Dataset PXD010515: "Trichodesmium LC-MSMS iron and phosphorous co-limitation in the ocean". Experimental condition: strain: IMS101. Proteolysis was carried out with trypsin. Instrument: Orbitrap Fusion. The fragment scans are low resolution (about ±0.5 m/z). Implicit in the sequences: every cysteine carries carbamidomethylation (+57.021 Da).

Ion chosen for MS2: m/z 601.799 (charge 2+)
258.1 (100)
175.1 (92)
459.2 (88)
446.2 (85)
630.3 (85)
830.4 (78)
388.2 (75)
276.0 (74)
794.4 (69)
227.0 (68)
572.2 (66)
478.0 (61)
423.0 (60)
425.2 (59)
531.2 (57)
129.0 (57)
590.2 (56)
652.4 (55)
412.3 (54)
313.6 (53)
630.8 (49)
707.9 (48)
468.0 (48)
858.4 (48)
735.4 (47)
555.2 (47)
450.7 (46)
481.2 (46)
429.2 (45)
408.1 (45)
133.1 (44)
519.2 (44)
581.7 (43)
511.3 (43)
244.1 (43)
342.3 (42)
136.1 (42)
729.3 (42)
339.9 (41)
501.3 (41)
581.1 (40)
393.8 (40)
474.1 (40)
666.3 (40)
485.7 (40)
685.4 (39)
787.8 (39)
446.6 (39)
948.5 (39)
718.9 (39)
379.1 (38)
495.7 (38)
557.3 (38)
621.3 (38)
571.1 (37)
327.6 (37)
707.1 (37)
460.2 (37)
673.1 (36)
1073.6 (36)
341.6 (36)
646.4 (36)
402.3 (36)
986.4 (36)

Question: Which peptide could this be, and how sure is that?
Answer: {"DQEEELALQK": "confident, 98%"}

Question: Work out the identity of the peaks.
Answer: 129.0: y_1-H2O, 244.1: b_2, 388.2: y_3, 459.2: y_4, 460.2: y_4 13C, 572.2: y_5, 830.4: y_7

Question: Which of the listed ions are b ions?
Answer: b2.

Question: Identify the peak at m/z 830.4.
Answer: The peak at m/z 830.4 is the ion y_7, which here means the last 7 residues (EELALQK), charge 1+.